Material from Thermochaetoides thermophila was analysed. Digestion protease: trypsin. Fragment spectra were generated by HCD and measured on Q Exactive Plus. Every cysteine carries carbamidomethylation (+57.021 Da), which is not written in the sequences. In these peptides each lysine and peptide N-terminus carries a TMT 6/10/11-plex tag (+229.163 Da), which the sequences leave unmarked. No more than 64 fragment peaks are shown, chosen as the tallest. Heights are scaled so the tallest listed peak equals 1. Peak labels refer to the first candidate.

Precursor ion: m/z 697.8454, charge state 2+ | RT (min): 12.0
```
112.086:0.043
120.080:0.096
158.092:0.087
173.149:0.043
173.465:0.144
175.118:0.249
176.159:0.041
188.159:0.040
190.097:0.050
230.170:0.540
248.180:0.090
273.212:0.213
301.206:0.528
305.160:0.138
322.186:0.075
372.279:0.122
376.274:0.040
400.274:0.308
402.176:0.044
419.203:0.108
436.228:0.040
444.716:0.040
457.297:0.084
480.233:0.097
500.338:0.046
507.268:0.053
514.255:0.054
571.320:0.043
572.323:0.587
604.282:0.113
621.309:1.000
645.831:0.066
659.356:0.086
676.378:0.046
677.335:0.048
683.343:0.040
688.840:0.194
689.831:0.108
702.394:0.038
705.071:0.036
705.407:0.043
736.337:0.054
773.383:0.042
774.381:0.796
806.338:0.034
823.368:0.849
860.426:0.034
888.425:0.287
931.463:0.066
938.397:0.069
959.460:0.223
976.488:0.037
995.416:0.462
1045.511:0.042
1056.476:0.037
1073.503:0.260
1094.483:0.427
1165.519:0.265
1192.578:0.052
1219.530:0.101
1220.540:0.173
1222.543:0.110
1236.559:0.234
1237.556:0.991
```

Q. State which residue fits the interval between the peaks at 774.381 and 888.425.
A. A gap of 114.044 fits asparagine (N), residue mass 114.043.

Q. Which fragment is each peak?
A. immonium R-NH3 (112.086), immonium F (120.080), y1-NH3 (158.092), y1 (175.118), cleaved tag (230.170), a1 (273.212), b1 (301.206), y2-NH3 (305.160), y2 (322.186), a2 (372.279), b2 (400.274), y3-NH3 (419.203), y3 (436.228), b3 (457.297), y4 (507.268), b4 (572.323), y5-NH3 (604.282), y5 (621.309), b5 (659.356), precursor-H2O++ (688.840), y6 (736.337), b6 (774.381), y7-NH3 (806.338), y7 (823.368), a7 (860.426), b7 (888.425), a8 (931.463), y8 (938.397), b8 (959.460), y9 (995.416), a9 (1045.511), b9-NH3 (1056.476), b9 (1073.503), y10 (1094.483)

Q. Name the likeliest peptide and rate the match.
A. AVGDSDNANFR
Confidence: confident, 99%

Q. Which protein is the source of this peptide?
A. DNA damage-binding protein 1 (CTHT_0036510, G0S7D9, Chaetomium thermophilum), residues 1030 to 1040.

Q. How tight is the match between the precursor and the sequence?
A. m/z calculated: 697.8467. Resulting error: -1.9 ppm.

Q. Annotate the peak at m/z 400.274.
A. m/z 400.274 is identified as b2, representing the first 2 residues (AV), charge 1+.